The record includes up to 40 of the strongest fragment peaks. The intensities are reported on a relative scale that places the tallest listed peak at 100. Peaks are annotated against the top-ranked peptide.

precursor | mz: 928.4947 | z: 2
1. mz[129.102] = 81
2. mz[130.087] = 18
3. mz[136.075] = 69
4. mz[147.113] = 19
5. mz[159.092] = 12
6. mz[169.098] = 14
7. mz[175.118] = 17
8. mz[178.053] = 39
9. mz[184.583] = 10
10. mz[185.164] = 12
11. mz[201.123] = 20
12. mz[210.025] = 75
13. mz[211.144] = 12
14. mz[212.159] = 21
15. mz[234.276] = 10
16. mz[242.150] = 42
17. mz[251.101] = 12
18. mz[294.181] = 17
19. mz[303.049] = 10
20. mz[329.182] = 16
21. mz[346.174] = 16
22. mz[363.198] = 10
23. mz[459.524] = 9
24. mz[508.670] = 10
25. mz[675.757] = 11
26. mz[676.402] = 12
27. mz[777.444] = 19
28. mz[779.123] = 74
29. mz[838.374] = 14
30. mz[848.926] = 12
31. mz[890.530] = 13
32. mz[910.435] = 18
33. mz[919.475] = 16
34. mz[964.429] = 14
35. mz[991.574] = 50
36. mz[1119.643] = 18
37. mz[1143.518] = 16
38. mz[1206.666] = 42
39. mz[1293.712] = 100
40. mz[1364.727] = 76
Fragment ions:
175.118: y1
363.198: y3
676.402: y6
777.444: y7
890.530: y8
991.574: y9
1119.643: y10
1206.666: y11
1293.712: y12
1364.727: y13
251.101: b2
346.174: b3-18
919.475: p-18^2
201.123: int(SL)
242.150: int(LQ)
329.182: int(SLQ)
136.075: imm(Y)
Interpretation: YSLQASSQTLTLTVTSR
Estimated probability: 99%
Mods: none
Formula: C79H134N22O29
Calculated monoisotopic mass: 1854.9687 Da
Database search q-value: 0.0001
Observed mass: 1854.975 Da
Order not fixed by the main ion series: Y1-S2, L3-Q4, L12-V14, T15-S16

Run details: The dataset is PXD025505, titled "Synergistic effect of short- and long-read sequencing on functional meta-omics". Proteins co-extracted from frozen feces (Qiagen AllPrep, APP buffer precipitation); 1 µg run into one SDS gel band, in-gel reduction, alkylation and trypsin digestion; nanoLC-MS/MS with a 120 min gradient on a Q Exactive HF, data-dependent top-10. Proteins were subjected to digestion with trypsin. The instrument in this experiment was Q Exactive HF.